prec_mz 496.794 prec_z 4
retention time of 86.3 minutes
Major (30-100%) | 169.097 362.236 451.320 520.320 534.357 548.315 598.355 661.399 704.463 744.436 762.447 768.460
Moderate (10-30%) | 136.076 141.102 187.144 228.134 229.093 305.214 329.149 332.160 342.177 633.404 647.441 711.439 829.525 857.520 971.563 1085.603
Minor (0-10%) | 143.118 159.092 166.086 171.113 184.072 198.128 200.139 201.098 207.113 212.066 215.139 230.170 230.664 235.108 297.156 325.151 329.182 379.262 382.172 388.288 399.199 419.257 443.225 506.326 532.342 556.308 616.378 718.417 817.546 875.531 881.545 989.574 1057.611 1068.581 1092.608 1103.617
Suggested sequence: (+304.21)-GWLTINNIGIM(+15.99)K(+304.21)
Confidence: 99%
Competing matches: nothing close
Calculated mass: 1983.1472 Da
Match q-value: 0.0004
Protein's organism: Rattus norvegicus
Measured neutral mass: 1983.147 Da
Peaks accounted for:
143.118 → IG-CO internal
159.092 → W immonium
171.113 → IG internal
187.144 → LT-CO internal
200.139 → IN-CO internal
201.098 → NN-CO internal
215.139 → LT internal
228.134 → IN internal
229.093 → NN internal
305.214 → whole tag
329.182 → TIN internal
342.177 → INN internal
362.236 → b1
399.199 → NNIG internal
443.225 → TINN internal
451.320 → y1
520.320 → a2
534.357 → y2-CH4SO
548.315 → b2
598.355 → y2
633.404 → a3
647.441 → y3-CH4SO
661.399 → b3
704.463 → y4-CH4SO
711.439 → y3
744.436 → b4-H2O
762.447 → b4
768.460 → y4
817.546 → y5-CH4SO
857.520 → b5-H2O
875.531 → b5
881.545 → y5
971.563 → b6-H2O
989.574 → b6
1085.603 → b7-H2O
1092.608 → y7-NH3
1103.617 → b7

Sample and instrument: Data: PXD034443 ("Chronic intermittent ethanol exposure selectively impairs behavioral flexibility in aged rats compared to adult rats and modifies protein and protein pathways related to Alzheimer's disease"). Sample from Rattus norvegicus. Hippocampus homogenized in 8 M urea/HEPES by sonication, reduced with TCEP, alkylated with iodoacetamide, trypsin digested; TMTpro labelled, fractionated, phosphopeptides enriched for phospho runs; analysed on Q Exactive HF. Experimental condition: material: hippocampus; time: young adult (8 weeks old at start); tmt mix: ethanol gavage and water gavage rats; fraction: 23. Enzyme used for proteolysis: trypsin. The mass spectrometer used for acquisition was Q Exactive HF.